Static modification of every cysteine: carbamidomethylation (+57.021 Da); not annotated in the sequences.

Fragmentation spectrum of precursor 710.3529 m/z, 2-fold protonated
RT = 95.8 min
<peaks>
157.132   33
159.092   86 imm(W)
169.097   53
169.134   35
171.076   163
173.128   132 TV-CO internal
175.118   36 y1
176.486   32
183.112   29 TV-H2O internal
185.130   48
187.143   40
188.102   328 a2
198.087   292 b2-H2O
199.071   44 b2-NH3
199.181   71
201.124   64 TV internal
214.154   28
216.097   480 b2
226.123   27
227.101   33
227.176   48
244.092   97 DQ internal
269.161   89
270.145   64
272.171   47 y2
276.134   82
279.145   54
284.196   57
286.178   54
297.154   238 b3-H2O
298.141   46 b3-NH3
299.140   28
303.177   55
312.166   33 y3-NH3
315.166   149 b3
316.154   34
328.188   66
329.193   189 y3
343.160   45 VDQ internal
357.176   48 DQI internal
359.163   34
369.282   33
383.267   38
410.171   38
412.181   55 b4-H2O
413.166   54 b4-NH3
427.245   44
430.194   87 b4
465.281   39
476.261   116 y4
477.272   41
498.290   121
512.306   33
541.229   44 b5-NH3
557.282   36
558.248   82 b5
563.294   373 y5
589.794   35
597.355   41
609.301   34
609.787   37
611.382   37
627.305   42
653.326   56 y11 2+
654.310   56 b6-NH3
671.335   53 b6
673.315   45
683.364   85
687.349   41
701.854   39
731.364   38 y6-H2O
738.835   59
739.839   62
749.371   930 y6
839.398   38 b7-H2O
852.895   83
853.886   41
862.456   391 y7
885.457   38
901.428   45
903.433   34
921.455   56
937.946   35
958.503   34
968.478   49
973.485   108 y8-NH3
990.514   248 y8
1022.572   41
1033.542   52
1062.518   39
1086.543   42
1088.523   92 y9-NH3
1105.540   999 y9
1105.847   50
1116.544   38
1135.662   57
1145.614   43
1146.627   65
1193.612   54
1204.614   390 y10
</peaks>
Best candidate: NTVDQIWSFGPR, probability 0.99
PTMs: none
Chemical formula: C64H94N18O19
Monoisotopic mass: 1418.6943 Da
Explained intensity: 68%
Backbone bonds with an ion: 11 of 11
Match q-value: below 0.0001
Observed mass: 1418.691 Da

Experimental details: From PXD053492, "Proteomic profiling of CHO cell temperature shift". This sample is of Cricetulus griseus origin. Sample details: strain: CHO-K1 (monoclonal antibody producing); material: cells; medium: SFM-II; treatment: 37 °C (no shift). Enzyme used for proteolysis: trypsin. Note that the data were acquired on Orbitrap Eclipse with HCD fragmentation.